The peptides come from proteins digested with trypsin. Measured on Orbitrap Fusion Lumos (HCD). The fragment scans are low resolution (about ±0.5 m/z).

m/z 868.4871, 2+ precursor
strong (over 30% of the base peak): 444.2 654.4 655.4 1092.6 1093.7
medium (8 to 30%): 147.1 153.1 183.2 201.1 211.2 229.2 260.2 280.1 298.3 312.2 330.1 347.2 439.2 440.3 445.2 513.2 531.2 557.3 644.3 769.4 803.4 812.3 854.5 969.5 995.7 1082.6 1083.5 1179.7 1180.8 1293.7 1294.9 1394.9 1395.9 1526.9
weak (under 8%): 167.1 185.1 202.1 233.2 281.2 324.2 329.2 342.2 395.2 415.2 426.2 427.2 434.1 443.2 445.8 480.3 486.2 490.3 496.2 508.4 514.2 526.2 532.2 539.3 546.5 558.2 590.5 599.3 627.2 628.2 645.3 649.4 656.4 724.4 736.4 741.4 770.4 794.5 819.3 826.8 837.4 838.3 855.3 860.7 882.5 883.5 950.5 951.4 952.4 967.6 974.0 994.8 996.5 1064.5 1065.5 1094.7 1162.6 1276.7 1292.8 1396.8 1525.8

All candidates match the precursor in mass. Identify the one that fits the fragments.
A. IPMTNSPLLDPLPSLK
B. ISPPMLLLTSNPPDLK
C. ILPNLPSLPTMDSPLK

A = IPMTNSPLLDPLPSLK. b and y ions with a match: 26 for A, 8 for B and 8 for C.

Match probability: 0.99
Fragment ions: {"147.1": "y1", "183.2": "a2", "211.2": "b2", "260.2": "y2", "324.2": "b3-H2O", "329.2": "y3-H2O", "330.1": "y3-NH3", "342.2": "b3", "347.2": "y3", "415.2": "a4", "443.2": "b4", "444.2": "y4", "445.2": "y4 isotope", "539.3": "b5-H2O", "557.3": "b5 or y5", "627.2": "b6-NH3", "644.3": "b6", "645.3": "b6 isotope", "654.4": "y6", "655.4": "y6 isotope", "724.4": "b7-NH3", "741.4": "b7", "769.4": "y7", "770.4": "y7 isotope", "837.4": "b8-NH3", "838.3": "b8-NH3 isotope", "854.5": "b8", "855.3": "b8 isotope", "882.5": "y8", "883.5": "y8 isotope", "950.5": "b9-NH3", "967.6": "b9", "995.7": "y9", "996.5": "y9 isotope", "1064.5": "b10-H2O", "1082.6": "b10", "1083.5": "b10 isotope", "1092.6": "y10", "1179.7": "y11", "1276.7": "y12-NH3", "1292.8": "b12", "1293.7": "y12", "1294.9": "y12 isotope", "1394.9": "y13", "1525.8": "y14"}